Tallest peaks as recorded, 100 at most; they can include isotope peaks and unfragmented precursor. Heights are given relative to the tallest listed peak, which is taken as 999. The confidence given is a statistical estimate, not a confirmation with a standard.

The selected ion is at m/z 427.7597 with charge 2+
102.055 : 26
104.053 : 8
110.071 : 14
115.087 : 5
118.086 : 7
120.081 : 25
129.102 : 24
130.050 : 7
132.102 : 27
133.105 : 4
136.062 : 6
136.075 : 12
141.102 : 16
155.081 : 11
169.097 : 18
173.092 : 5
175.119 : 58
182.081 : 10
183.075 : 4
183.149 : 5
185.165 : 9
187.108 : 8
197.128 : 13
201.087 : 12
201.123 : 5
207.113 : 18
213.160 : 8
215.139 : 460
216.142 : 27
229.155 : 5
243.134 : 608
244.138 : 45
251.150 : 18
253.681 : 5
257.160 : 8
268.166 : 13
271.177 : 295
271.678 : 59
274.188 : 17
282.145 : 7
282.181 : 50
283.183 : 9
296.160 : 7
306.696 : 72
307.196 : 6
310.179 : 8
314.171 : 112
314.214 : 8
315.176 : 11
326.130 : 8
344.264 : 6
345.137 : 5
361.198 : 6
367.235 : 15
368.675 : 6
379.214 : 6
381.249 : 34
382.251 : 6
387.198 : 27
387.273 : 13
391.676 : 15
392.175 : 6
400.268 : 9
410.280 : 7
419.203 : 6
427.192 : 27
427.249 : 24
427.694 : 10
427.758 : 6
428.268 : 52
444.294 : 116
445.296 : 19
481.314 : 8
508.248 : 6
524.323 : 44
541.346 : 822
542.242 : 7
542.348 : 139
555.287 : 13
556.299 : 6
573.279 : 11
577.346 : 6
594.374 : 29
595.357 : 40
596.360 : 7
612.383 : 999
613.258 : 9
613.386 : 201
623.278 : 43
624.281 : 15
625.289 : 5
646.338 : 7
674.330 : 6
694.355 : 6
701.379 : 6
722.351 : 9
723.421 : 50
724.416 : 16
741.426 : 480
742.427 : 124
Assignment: IEAPGLVR (99%)
Chemical formula: C38H67N11O11
Calculated mass: 853.5022 Da
Share of listed intensity explained: 87%
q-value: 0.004
Precursor neutral mass: 853.505 Da
Residues whose order the peaks leave open: none
Marked peaks: 612.383 y6 | 541.346 y5 | 243.134 b2 | 741.426 y7 | 215.139 a2 | 271.177 y5(2+) | 613.386 y6 M+1 | 542.348 y5 M+1 | 742.427 y7 M+1 | 444.294 y4 | 314.171 b3 | 306.696 y6(2+) | 271.678 y5(2+) M+1 | 175.119 y1 | 723.421 y7-H2O | 244.138 b2 M+1 | 524.323 y5-NH3 | 595.357 y6-NH3 | 216.142 a2 M+1 | 102.055 imm. E | 445.296 y4 M+1 | 169.097 int(AP) | 274.188 y2 | 141.102 int(AP-CO) | 367.235 int(PGLV) | 268.166 int(PGL) | 387.273 y3 | 201.087 int(EA) | 315.176 b3 M+1 | 155.081 int(PG) | 185.165 int(LV-CO) | 257.160 y2-NH3 | 213.160 int(LV) | 296.160 b3-H2O | 596.360 y6-NH3 M+1 | 307.196 y6(2+) M+1 | 427.758 p(2+) | 173.092 int(EA-CO) | 183.075 int(EA-H2O)

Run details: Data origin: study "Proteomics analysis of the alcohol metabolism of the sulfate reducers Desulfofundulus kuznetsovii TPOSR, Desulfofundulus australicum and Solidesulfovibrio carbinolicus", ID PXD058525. Conditions of this sample: organism: Desulfofundulus kuznetsovii; strain: TPOSR; material: cells; genotype: wild type; treatment: electron donor: lactate (control); dose: 20 mM; time: mid-exponential phase; setting: 55 °C. Protease used: trypsin. Tandem mass spectra were obtained on Orbitrap Exploris 480 by means of HCD fragmentation.